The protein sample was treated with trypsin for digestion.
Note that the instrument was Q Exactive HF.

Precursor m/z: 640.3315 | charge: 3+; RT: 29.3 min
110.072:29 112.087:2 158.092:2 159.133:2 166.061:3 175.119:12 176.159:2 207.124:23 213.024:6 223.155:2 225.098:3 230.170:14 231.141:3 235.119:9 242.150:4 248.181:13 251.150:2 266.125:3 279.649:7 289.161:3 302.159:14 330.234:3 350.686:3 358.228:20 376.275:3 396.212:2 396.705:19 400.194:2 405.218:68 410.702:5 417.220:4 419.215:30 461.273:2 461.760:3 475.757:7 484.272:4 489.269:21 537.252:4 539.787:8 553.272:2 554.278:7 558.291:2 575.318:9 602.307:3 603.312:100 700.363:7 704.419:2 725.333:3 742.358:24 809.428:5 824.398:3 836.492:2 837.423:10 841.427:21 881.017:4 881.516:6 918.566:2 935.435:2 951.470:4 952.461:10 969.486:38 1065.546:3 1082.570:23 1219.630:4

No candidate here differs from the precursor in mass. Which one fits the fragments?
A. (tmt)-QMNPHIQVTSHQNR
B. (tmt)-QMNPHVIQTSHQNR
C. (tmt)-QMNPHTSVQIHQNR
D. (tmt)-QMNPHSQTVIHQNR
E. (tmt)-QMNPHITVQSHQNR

A - (tmt)-QMNPHIQVTSHQNR. Counting the matched b and y ions gives 17 for A, 13 for B, 12 for C, 12 for D and 14 for E.

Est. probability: 99%
Peak identities:
| m/z | ion |
|---|---|
| 603.31 | b3 |
| 969.49 | y8 |
| 419.22 | b5++ |
| 110.07 | immonium H |
| 742.36 | y6 |
| 1082.57 | y9 |
| 207.12 | int. PH-CO |
| 841.43 | y7 |
| 489.27 | b2 |
| 358.23 | b1 |
| 230.17 | cleaved tag |
| 175.12 | y1 |
| 952.46 | y8-NH3 |
| 837.42 | b5 |
| 235.12 | int. PH |
| 575.32 | a3 |
| 539.79 | b7++ |
| 700.36 | b4 |
| 475.76 | b6++ |
| 554.28 | y4 |
| 809.43 | a5 |
| 410.70 | b5-NH3++ |
| 417.22 | y3 |
| 242.15 | int. IQ |
| 951.47 | y8-H2O |
| 1219.63 | y10 |
| 537.25 | y4-NH3 |
| 1065.55 | y9-NH3 |
| 824.40 | y7-NH3 |
| 225.10 | int. SH |
| 725.33 | y6-NH3 |
| 289.16 | y2 |
| 266.13 | int. HQ |
| 330.23 | a1 |
| 400.19 | y3-NH3 |
| 223.16 | int. HI-CO |
| 251.15 | int. HI |
| 461.27 | a2 |
| 112.09 | immonium R-NH3 |
| 158.09 | y1-NH3 |